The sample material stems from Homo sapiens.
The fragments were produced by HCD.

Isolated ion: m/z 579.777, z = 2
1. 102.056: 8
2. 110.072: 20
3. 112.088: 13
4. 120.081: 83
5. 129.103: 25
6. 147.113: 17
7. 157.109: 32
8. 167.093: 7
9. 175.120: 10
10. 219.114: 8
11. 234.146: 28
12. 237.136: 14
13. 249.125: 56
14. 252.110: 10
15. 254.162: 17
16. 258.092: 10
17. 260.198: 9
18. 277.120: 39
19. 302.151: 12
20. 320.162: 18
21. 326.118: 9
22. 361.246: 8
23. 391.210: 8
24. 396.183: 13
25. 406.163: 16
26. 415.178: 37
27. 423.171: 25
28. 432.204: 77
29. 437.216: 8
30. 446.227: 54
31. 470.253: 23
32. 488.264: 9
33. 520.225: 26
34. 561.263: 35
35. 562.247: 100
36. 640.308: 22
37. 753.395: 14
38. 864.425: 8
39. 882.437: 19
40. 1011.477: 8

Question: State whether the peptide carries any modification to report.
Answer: No, there is none to report.

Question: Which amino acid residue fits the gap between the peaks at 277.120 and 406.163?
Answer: The gap equals 129.043 and corresponds to glutamate (E), which has a residue mass of 129.043.

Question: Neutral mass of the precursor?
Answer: Take the m/z, subtract 1.00728, multiply what remains by 2, and you get 1157.539 Da.

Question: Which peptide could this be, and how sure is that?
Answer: {"FEEIGHPDSK": "99%"}

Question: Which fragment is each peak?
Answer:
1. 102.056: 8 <imm E>
2. 110.072: 20 <imm H>
3. 112.088: 13 <n/a>
4. 120.081: 83 <imm F>
5. 129.103: 25 <y1-H2O>
6. 147.113: 17 <y1>
7. 157.109: 32 <n/a>
8. 167.093: 7 <n/a>
9. 175.120: 10 <n/a>
10. 219.114: 8 <n/a>
11. 234.146: 28 <y2>
12. 237.136: 14 <n/a>
13. 249.125: 56 <a2>
14. 252.110: 10 <n/a>
15. 254.162: 17 <n/a>
16. 258.092: 10 <n/a>
17. 260.198: 9 <n/a>
18. 277.120: 39 <b2>
19. 302.151: 12 <n/a>
20. 320.162: 18 <n/a>
21. 326.118: 9 <n/a>
22. 361.246: 8 <n/a>
23. 391.210: 8 <n/a>
24. 396.183: 13 <n/a>
25. 406.163: 16 <b3>
26. 415.178: 37 <n/a>
27. 423.171: 25 <n/a>
28. 432.204: 77 <n/a>
29. 437.216: 8 <int(EIGH)>
30. 446.227: 54 <y4>
31. 470.253: 23 <n/a>
32. 488.264: 9 <n/a>
33. 520.225: 26 <n/a>
34. 561.263: 35 <n/a>
35. 562.247: 100 <n/a>
36. 640.308: 22 <y6>
37. 753.395: 14 <y7>
38. 864.425: 8 <y8-H2O>
39. 882.437: 19 <y8>
40. 1011.477: 8 <y9>